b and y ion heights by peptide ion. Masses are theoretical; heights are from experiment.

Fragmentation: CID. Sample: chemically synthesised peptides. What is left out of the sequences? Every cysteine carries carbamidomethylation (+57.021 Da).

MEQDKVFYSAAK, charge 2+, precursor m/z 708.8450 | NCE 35
218.150 5 y(2)
261.090 10 b(2)
289.187 5 y(3)
376.219 20 y(4)
389.149 9 b(3)
393.213 2 y(7)^2+
457.261 5 y(8)^2+
504.176 27 b(4)
521.239 4 b(8)^2+
539.282 33 y(5)
564.755 1 b(9)^2+
578.803 32 y(10)^2+
600.274 12 b(10)^2+
632.271 12 b(5)
635.792 3 b(11)^2+
643.325 13 y(11)^2+
686.351 100 y(6)
731.339 30 b(6)
785.419 79 y(7)
878.408 16 b(7)
913.514 57 y(8)
1028.541 43 y(9)
1041.471 17 b(8)
1128.503 5 b(9)
1156.600 21 y(10)
1199.540 11 b(10)
1270.577 15 b(11)
1285.642 5 y(11)

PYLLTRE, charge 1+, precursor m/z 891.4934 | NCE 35
261.123 11 b(2)
304.162 4 y(2)
374.207 39 b(3)
405.209 5 y(3)
487.292 17 b(4)
518.293 6 y(4)
588.339 12 b(5)
631.377 10 y(5)
744.440 100 b(6)
794.441 8 y(6)

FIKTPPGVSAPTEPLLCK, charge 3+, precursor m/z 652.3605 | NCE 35
261.160 4 b(2)
307.143 5 y(2)
315.686 2 y(5)^2+
342.708 2 b(6)^2+
371.218 2 b(7)^2+
389.255 2 b(3)
420.228 9 y(3)
464.269 11 b(9)^2+
479.257 66 y(8)^2+
499.787 20 b(10)^2+
514.776 13 y(9)^2+
533.312 1 y(4)
548.313 2 b(11)^2+
558.292 9 y(10)^2+
587.355 3 b(5)
598.837 7 b(12)^2+
607.826 3 y(11)^2+
630.364 22 y(5)
636.337 3 y(12)^2+
663.359 4 b(13)^2+
684.408 2 b(6)
684.863 2 y(13)^2+
711.885 2 b(14)^2+
733.390 3 y(14)^2+
741.429 5 b(7)
759.407 7 y(6)
768.427 4 b(15)^2+
783.913 2 y(15)^2+
824.969 9 b(16)^2+
840.498 14 b(8)
847.961 9 y(16)^2+
860.455 6 y(7)
904.503 2 y(17)^2+
904.984 7 b(17)^2+
927.530 5 b(9)
957.507 100 y(8)
998.567 30 b(10)
1028.544 3 y(9)
1115.577 5 y(10)

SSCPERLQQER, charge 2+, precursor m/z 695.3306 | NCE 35
304.162 6 y(2)
335.102 5 b(3)
415.695 76 b(7)^2+
432.155 14 b(4)
479.724 3 b(8)^2+
479.757 3 y(7)^2+
528.283 36 y(8)^2+
543.753 3 b(9)^2+
560.279 23 y(4)
561.197 6 b(5)
608.299 23 y(9)^2+
651.815 10 y(10)^2+
673.363 55 y(5)
717.298 24 b(6)
829.464 6 y(6)
830.383 17 b(7)
958.441 40 b(8)
1055.559 3 y(8)
1086.500 24 b(9)
1215.542 100 b(10)

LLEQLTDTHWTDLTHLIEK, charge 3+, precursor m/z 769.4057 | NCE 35
227.175 3 b(2)
356.218 4 b(3)
389.239 1 y(3)
427.261 2 y(7)^2+
484.277 4 b(4)
502.324 3 y(4)
526.275 2 b(9)^2+
597.361 8 b(5)
628.338 4 y(10)^2+
639.382 3 y(5)
669.838 5 b(11)^2+
696.867 3 y(11)^2+
698.408 5 b(6)
727.352 5 b(12)^2+
740.430 10 y(6)
747.391 23 y(12)^2+
783.894 2 b(13)^2+
804.904 16 y(13)^2+
813.435 3 b(7)
834.417 2 b(14)^2+
853.514 3 y(7)
855.428 59 y(14)^2+
902.947 8 b(15)^2+
911.970 37 y(15)^2+
914.483 1 b(8)
959.489 3 b(16)^2+
968.541 10 y(8)
976.000 17 y(16)^2+
1016.031 2 b(17)^2+
1040.521 100 y(17)^2+
1051.542 2 b(9)
1069.589 3 y(9)
1080.552 4 b(18)^2+
1097.063 9 y(18)^2+
1255.668 2 y(10)